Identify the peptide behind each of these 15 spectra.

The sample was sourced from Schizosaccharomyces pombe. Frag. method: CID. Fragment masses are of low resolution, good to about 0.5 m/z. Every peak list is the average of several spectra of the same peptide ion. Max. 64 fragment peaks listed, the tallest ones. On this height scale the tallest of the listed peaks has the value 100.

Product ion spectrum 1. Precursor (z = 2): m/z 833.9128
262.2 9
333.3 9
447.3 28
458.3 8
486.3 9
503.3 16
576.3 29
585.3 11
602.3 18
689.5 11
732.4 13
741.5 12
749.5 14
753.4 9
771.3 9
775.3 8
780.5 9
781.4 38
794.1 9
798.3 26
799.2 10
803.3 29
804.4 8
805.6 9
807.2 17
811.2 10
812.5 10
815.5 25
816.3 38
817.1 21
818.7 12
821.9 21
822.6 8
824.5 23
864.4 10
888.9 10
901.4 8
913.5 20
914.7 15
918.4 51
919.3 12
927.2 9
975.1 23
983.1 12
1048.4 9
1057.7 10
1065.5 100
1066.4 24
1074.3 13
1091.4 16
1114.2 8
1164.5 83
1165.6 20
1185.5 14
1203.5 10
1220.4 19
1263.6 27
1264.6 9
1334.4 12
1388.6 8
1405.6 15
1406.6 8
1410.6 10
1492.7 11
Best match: GQAFVVFDNLENASR - very strong
Elemental formula: C73H111N21O24; Calculated monoisotopic mass: 1665.8111 Da
Peak assignments:
- y9, 1065.5
- y10, 1164.5
- y8, 918.4
- y7, 803.3
- y5, 576.3
- y4, 447.3
- y11, 1263.6
- y9 M+1, 1066.4
- y10 M+1, 1165.6
- b11, 1220.4
- b6, 602.3
- b5, 503.3
- b10, 1091.4
- b13, 1405.6
- b7, 749.5
- b7-NH3 or y13-H2O++, 732.4
- y8 M+1, 919.3
- y13++, 741.5
- b6-NH3, 585.3
- y6, 689.5
- b14, 1492.7
- b8, 864.4
- b11-NH3, 1203.5
- y12, 1410.6
- y11 M+1, 1264.6
- y14++, 805.6
- y9-NH3, 1048.4
- y3, 333.3
- y2, 262.2
- b5-NH3, 486.3
- y7 M+1, 804.4
- b13 M+1, 1406.6
- b13-NH3, 1388.6
- y8-NH3, 901.4

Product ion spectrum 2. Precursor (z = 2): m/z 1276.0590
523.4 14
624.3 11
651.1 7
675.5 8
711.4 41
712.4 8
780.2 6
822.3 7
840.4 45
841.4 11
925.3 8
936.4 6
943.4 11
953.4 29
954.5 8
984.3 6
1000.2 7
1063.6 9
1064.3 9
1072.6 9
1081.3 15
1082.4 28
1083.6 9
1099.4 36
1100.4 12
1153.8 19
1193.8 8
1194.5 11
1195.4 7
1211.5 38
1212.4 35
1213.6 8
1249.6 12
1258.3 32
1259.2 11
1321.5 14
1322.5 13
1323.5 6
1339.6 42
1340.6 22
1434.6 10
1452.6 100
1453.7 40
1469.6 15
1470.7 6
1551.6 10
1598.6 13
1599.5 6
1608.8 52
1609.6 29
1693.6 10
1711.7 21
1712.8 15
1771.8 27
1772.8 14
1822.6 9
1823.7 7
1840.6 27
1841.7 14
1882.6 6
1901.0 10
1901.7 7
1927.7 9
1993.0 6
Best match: DEYQDEYGVLQEEIESTFSNR - very strong
Elemental formula: C109H159N27O44; Calculated monoisotopic mass: 2550.1034 Da
Peak assignments:
- y12, 1452.6
- y14, 1608.8
- y7, 840.4
- y11, 1339.6
- y6, 711.4
- y12 M+1, 1453.7
- y10, 1211.5
- b9, 1099.4
- y8, 953.4
- b9-NH3 or y9, 1082.4
- y15, 1771.8
- b14, 1711.7
- b9-H2O, 1081.3
- b14 M+1, 1712.8
- b12, 1469.6
- y15 M+1, 1772.8
- y11-H2O, 1321.5
- y4, 523.4
- b13, 1598.6
- b9 M+1, 1100.4
- b7, 943.4
- b10-H2O or y10-NH3, 1194.5
- y7 M+1, 841.4
- y5, 624.3
- b14-H2O, 1693.6
- y13, 1551.6
- y16, 1901.0
- y12-H2O, 1434.6
- y18++, 1072.6
- b16, 1927.7
- y18-H2O++, 1063.6
- y6 M+1, 712.4
- y8 M+1, 954.5
- b7-H2O, 925.3
- y7-H2O, 822.3
- b8, 1000.2
- b5, 651.1
- b12 M+1, 1470.7
- b6, 780.2
- y8-NH3, 936.4
- b13 M+1, 1599.5

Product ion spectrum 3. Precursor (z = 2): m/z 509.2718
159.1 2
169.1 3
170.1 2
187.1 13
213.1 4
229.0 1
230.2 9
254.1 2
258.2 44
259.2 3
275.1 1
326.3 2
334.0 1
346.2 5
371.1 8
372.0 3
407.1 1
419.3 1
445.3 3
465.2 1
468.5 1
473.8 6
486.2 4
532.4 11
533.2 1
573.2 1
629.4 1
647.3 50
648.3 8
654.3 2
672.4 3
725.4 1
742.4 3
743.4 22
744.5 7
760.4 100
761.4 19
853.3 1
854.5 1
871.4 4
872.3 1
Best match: AWLDSVAQK - very strong
Elemental formula: C46H72N12O14; Calculated monoisotopic mass: 1016.5291 Da
Peak assignments:
- y7, 760.4
- y6, 647.3
- b2, 258.2
- b7, 743.4
- y7 M+1, 761.4
- y5, 532.4
- a2, 230.2
- y6 M+1, 648.3
- b3, 371.1
- b7 M+1, 744.5
- y8++, 473.8
- y3, 346.2
- b8, 871.4
- b4, 486.2
- y7-H2O, 742.4
- b6, 672.4
- b3 M+1, 372.0
- y4, 445.3
- Imm-W, 159.1
- b8 M+1, 872.3
- b7-H2O, 725.4

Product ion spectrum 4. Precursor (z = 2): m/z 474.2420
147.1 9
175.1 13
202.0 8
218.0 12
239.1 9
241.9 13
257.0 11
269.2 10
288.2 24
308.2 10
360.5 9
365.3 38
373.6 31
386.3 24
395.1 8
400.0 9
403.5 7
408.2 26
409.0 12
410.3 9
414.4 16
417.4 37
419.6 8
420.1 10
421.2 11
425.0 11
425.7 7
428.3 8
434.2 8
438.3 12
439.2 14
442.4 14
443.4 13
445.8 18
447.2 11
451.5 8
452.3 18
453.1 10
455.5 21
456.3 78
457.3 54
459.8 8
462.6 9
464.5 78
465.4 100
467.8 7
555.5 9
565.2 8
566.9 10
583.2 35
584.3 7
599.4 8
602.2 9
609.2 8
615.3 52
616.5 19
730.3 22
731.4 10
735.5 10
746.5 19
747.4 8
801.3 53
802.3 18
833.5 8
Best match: GGSMHIFAK - very strong
Elemental formula: C42H66N12O11S; Calculated monoisotopic mass: 946.4695 Da
Peak assignments:
- precursor-H2O++, 465.4
- b8, 801.3
- y5, 615.3
- y3, 365.3
- y7++, 417.4
- b6, 583.2
- y6++, 373.6
- b7, 730.3
- y6, 746.5
- y8++, 445.8
- b8 M+1, 802.3
- y2, 218.0
- y5++, 308.2
- b7 M+1, 731.4
- y1, 147.1
- y6 M+1, 747.4
- b6-H2O, 565.2
- y7, 833.5
- b3, 202.0
- b6 M+1, 584.3

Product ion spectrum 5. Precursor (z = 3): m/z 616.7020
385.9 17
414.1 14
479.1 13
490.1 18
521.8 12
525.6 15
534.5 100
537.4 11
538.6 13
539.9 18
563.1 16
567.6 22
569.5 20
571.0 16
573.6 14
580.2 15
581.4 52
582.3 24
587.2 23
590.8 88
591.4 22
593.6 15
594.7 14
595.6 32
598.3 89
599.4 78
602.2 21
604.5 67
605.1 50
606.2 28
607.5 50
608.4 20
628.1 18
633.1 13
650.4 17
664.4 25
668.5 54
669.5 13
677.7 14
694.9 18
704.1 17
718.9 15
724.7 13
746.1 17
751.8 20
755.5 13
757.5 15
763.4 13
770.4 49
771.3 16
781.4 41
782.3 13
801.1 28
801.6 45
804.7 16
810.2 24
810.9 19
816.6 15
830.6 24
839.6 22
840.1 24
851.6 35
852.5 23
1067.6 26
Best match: GIGLTILLPSIYM[Oxidation]IVTK - strong
Elemental formula: C87H150N18O23S; Calculated monoisotopic mass: 1847.0842 Da
Peak assignments:
- y9++, 534.5
- y10++, 590.8
- b7, 668.5
- y5, 607.5
- y6, 770.4
- b8, 781.4
- b16++, 851.6
- b15++, 801.1
- y9, 1067.6
- y15++, 839.6
- y5 M+1, 608.4
- b13++ or y12-H2O++, 694.9
- b11++, 539.9
- y12++, 704.1
- y6++, 385.9
- b7-H2O, 650.4
- y6 M+1, 771.3
- b8 M+1, 782.3
- b7 M+1, 669.5
- b6-H2O, 537.4

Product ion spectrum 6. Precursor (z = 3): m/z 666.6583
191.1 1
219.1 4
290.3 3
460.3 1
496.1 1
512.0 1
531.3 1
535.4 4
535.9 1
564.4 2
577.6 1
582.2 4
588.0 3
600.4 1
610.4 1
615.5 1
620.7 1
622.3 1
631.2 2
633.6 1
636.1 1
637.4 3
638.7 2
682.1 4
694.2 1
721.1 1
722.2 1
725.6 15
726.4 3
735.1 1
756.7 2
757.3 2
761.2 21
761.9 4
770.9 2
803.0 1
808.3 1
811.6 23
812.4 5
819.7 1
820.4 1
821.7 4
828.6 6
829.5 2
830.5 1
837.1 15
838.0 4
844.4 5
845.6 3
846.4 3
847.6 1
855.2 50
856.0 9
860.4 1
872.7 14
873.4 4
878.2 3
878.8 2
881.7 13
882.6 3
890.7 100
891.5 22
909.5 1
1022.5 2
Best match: AFASTASYDAAITDYFRK - strong
Elemental formula: C91H132N22O29; Calculated monoisotopic mass: 1996.9531 Da
Peak assignments:
- y16++, 890.7
- y15++, 855.2
- y14++, 811.6
- y13++, 761.2
- y12++, 725.6
- y16-H2O++, 881.7
- y11++, 682.1
- b2, 219.1
- b3, 290.3

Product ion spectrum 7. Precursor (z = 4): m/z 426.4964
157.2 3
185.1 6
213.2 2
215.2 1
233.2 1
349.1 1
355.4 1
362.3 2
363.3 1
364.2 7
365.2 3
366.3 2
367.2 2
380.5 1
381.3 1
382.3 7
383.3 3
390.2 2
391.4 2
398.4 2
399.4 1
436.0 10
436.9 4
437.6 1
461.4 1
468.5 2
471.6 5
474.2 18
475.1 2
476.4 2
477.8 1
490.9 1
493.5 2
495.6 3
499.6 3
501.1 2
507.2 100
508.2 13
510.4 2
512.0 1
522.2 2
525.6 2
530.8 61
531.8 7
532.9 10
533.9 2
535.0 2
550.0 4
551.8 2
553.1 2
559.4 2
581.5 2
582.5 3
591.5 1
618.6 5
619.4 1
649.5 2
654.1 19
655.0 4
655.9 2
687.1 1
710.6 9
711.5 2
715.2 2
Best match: IAVIAHIDFSGRYLK - very strong
Elemental formula: C80H127N21O20; Calculated monoisotopic mass: 1701.9566 Da
Peak assignments:
- y13+++, 507.2
- y14+++, 530.8
- y11++, 654.1
- y12+++, 474.2
- y7++, 436.0
- y12++, 710.6
- b2, 185.1
- y9++, 550.0
- a2, 157.2

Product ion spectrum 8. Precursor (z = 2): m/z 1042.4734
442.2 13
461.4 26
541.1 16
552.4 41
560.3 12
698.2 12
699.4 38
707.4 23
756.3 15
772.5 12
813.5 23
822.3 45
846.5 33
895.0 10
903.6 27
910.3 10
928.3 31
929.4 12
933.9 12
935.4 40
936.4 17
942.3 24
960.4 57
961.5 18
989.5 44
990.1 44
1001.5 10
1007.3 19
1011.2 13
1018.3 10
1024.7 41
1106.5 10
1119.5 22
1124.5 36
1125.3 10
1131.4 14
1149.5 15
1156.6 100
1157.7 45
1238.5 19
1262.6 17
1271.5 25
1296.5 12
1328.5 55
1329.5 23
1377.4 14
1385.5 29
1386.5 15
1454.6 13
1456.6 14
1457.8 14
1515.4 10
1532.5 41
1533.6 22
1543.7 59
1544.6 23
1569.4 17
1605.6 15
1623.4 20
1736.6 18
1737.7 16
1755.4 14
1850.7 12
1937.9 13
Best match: DYYVSQGDPVNFFGFNSK - very strong
Elemental formula: C97H130N22O30; Calculated monoisotopic mass: 2082.9323 Da
Peak assignments:
- y10, 1156.6
- y14, 1543.7
- y8, 960.4
- y12, 1328.5
- y10 M+1, 1157.7
- y15++, 822.3
- b13, 1532.5
- y5, 552.4
- y6, 699.4
- b10, 1124.5
- y7, 846.5
- b8, 928.3
- b12, 1385.5
- y16++, 903.6
- y11, 1271.5
- y12 M+1, 1329.5
- y14 M+1, 1544.6
- b7, 813.5
- b13 M+1, 1533.6
- b11, 1238.5
- b9-H2O, 1007.3
- b15, 1736.6
- y8 M+1, 961.5
- b15 M+1, 1737.7
- b4, 541.1
- b12 M+1, 1386.5
- b6, 756.3
- y13, 1456.6
- b3, 442.2
- b17, 1937.9
- b16, 1850.7
- b8 M+1, 929.4
- y14++, 772.5
- b10-H2O, 1106.5
- b8-H2O, 910.3
- b10 M+1, 1125.3

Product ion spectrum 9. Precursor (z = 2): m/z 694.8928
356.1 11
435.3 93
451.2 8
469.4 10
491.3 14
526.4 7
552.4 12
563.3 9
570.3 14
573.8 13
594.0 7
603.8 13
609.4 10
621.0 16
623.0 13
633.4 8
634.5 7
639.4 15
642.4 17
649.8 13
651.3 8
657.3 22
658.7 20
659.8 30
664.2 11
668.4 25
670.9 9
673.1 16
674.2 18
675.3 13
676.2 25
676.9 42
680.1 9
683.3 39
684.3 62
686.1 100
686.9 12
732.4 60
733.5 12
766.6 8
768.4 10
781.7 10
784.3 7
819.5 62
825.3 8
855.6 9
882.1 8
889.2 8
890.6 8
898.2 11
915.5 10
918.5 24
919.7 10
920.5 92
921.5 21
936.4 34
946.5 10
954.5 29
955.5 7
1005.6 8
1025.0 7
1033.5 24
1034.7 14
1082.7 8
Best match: ELLITSPTVPYR - very strong
Elemental formula: C64H105N15O19; Calculated monoisotopic mass: 1387.7711 Da
Peak assignments:
- precursor-H2O++, 686.1
- y3, 435.3
- y8, 920.5
- y7, 819.5
- y6, 732.4
- b9, 954.5
- y9, 1033.5
- b6, 657.3
- y8 M+1, 921.5
- b6-H2O, 639.4
- b5, 570.3
- y9 M+1, 1034.7
- y10++, 573.8
- b5-H2O, 552.4
- y6 M+1, 733.5
- b3, 356.1
- b4, 469.4
- b8, 855.6
- b4-H2O, 451.2
- b9 M+1, 955.5

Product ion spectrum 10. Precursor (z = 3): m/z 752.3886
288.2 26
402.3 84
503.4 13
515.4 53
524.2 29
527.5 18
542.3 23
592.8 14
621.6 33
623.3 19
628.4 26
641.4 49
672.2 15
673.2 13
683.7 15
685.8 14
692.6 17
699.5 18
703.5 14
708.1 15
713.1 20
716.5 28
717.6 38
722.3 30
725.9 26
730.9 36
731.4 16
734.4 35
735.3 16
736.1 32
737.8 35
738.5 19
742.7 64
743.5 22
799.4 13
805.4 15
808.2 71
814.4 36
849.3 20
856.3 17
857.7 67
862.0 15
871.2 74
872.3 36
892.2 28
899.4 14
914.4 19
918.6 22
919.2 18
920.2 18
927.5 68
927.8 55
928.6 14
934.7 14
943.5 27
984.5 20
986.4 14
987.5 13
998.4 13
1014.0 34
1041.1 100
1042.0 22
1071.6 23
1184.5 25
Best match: EADLLVNGSDAVQADELLNIR - very strong
Elemental formula: C95H159N27O36; Calculated monoisotopic mass: 2254.1441 Da
Peak assignments:
- b20++, 1041.1
- y3, 402.3
- b17++, 871.2
- y15++, 808.2
- b18++, 927.5
- y16++, 857.7
- y4, 515.4
- b6, 641.4
- b16++, 814.4
- y11++, 621.6
- y13++, 722.3
- b5-H2O, 524.2
- y8, 943.5
- y2, 288.2
- y5, 628.4
- b12, 1184.5
- b5, 542.3
- y9, 1071.6
- b18-H2O++, 918.6
- b19++, 984.5
- b6-H2O, 623.3
- y17++, 914.4
- b14++, 692.6
- b17-H2O++, 862.0
- b16-H2O++, 805.4
- b9, 899.4
- b12++, 592.8

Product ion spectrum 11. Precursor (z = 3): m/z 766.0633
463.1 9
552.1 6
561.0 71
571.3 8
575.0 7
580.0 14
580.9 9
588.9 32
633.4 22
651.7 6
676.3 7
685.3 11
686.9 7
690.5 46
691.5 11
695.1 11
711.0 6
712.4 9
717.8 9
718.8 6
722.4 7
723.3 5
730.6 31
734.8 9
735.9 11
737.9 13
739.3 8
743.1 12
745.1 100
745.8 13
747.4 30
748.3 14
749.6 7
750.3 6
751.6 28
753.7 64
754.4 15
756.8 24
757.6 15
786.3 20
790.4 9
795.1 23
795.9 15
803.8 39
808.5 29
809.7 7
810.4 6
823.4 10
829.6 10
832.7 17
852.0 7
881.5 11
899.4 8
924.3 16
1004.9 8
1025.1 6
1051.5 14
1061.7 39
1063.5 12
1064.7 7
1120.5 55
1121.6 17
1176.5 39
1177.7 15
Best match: HLNNESIPTGLPVFSGPM[Oxidation]TIR - strong
Elemental formula: C101H162N28O31S; Calculated monoisotopic mass: 2295.1682 Da
Peak assignments:
- y14++, 745.1
- y10++, 561.0
- y10, 1120.5
- y6, 690.5
- b15++, 803.8
- b20++, 1061.7
- b11, 1176.5
- b11++, 588.9
- b7, 808.5
- b14-H2O++, 751.6
- b15-H2O++, 795.1
- y5, 633.4
- y10 M+1, 1121.6
- b16++, 832.7
- y8, 924.3
- b11 M+1, 1177.7
- b11-H2O++, 580.0
- b10, 1063.5
- y6 M+1, 691.5
- b7-H2O, 790.4
- b19++, 1004.9
- b10 M+1, 1064.7
- b13++, 686.9

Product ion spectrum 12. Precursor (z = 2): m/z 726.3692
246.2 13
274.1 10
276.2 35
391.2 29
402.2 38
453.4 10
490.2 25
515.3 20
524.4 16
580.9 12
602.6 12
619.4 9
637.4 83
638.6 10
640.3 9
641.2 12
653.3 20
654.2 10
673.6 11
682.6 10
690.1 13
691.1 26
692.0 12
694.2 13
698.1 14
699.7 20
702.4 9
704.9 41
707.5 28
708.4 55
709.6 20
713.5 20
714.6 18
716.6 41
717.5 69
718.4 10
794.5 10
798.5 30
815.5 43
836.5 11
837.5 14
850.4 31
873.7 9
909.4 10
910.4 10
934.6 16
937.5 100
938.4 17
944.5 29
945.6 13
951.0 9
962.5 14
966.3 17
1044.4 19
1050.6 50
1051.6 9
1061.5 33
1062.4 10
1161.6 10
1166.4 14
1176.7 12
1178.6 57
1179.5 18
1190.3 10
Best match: C[Carbamidomethyl]IQISNVFVDTR - very strong
Elemental formula: C62H102N18O20S; Calculated monoisotopic mass: 1450.7238 Da
Peak assignments:
- y8, 937.5
- y5, 637.4
- precursor-H2O++, 717.5
- y10, 1178.6
- y9, 1050.6
- b7, 815.5
- b3, 402.2
- y2, 276.2
- b9, 1061.5
- y7, 850.4
- y3, 391.2
- b8-H2O, 944.5
- y4, 490.2
- b4, 515.3
- y10 M+1, 1179.5
- y8 M+1, 938.4
- b8, 962.5
- b8-H2O M+1, 945.6
- a2, 246.2
- b10, 1176.7
- y10-NH3, 1161.6
- y5 M+1, 638.6
- b2, 274.1
- b9 M+1, 1062.4
- y9 M+1, 1051.6

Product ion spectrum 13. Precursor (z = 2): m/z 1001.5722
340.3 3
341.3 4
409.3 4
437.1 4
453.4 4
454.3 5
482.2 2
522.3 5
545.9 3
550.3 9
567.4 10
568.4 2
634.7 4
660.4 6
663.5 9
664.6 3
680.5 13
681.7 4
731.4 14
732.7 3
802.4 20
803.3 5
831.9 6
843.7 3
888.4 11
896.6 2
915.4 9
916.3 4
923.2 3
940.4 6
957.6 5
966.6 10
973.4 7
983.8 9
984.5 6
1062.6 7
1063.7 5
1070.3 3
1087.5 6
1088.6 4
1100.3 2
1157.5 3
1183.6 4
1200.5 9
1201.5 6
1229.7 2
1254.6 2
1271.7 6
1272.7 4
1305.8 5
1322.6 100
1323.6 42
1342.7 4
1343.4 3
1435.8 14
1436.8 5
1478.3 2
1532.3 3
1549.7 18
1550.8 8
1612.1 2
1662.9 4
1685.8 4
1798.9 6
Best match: IILINLPYFIAANNDLGK - very strong
Elemental formula: C95H152N22O25; Calculated monoisotopic mass: 2001.1299 Da
Peak assignments:
- y12, 1322.6
- y12 M+1, 1323.6
- y8, 802.4
- y14, 1549.7
- y7, 731.4
- y13, 1435.8
- b6, 680.5
- y16++, 888.4
- b5, 567.4
- b5-NH3, 550.3
- y9, 915.4
- b6-NH3, 663.5
- b10, 1200.5
- y14 M+1, 1550.8
- y10, 1062.6
- b10 M+1, 1201.5
- b11, 1271.7
- y15++, 831.9
- y6, 660.4
- b9, 1087.5
- b8, 940.4
- b16, 1798.9
- y8 M+1, 803.3
- y10 M+1, 1063.7
- y13 M+1, 1436.8
- b12, 1342.7
- b10-NH3, 1183.6
- b9 M+1, 1088.6
- b15, 1685.8
- y15, 1662.9
- y9 M+1, 916.3
- b4, 453.4
- b11 M+1, 1272.7
- b3, 340.3
- b6-NH3 M+1, 664.6
- b5 M+1, 568.4
- b11-NH3, 1254.6

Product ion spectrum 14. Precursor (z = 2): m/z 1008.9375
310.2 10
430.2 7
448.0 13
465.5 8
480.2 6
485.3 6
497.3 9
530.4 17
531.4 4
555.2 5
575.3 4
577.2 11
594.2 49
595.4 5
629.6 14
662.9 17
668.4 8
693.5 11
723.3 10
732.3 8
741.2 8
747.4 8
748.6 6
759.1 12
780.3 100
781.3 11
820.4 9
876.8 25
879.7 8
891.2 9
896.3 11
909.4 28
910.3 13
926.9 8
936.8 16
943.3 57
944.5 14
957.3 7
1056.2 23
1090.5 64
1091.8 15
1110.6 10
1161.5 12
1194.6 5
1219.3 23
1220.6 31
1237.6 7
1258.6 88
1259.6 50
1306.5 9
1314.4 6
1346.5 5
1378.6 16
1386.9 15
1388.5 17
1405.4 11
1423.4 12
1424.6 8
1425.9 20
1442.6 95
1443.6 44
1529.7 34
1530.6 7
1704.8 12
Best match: EPTC[Carbamidomethyl]SPSPAFYSVNGEM[Oxidation]K - very strong
Elemental formula: C86H129N21O31S2; Calculated monoisotopic mass: 2015.8605 Da
Peak assignments:
- y7, 780.3
- y13, 1442.6
- y11, 1258.6
- y9, 1090.5
- y8, 943.3
- y11 M+1, 1259.6
- y5, 594.2
- y13 M+1, 1443.6
- y14, 1529.7
- b9-H2O, 909.4
- y11++, 629.6
- b9-H2O M+1, 910.3
- b7, 759.1
- y10, 1161.5
- b13, 1423.4
- y16++, 896.3
- y5-NH3, 577.2
- y7 M+1, 781.3
- y6, 693.5
- b3-H2O, 310.2
- b12-H2O, 1306.5
- b13 M+1, 1424.6
- b7-H2O, 741.2
- b11, 1237.6
- y14 M+1, 1530.6
- y4, 480.2
- b5, 575.3

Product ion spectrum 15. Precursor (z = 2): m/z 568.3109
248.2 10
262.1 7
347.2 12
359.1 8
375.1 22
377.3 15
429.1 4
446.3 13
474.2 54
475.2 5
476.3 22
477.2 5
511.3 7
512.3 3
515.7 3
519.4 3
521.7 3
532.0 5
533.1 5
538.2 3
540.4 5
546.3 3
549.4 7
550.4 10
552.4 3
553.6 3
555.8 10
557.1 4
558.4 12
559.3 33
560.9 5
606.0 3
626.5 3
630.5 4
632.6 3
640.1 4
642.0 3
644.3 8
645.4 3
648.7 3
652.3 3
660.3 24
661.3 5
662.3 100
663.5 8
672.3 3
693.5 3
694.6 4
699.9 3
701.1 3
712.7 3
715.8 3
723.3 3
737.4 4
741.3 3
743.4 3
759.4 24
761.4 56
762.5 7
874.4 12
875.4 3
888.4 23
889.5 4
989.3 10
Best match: GGFLVWVETK - very strong
Elemental formula: C55H82N12O14; Calculated monoisotopic mass: 1134.6073 Da
Peak assignments:
- y5, 662.3
- y6, 761.4
- b5, 474.2
- precursor-H2O++, 559.3
- b6, 660.3
- b7, 759.4
- b8, 888.4
- y4, 476.3
- b4, 375.1
- y3, 377.3
- a4, 347.2
- y7, 874.4
- y2, 248.2
- y3-H2O, 359.1
- y5-H2O, 644.3
- b3, 262.1
- y6 M+1, 762.5
- b5 M+1, 475.2
- b6 M+1, 661.3
- y4 M+1, 477.2
- b8 M+1, 889.5
- y6-H2O, 743.4
- y5-H2O M+1, 645.4
- y7 M+1, 875.4
- b7-H2O, 741.3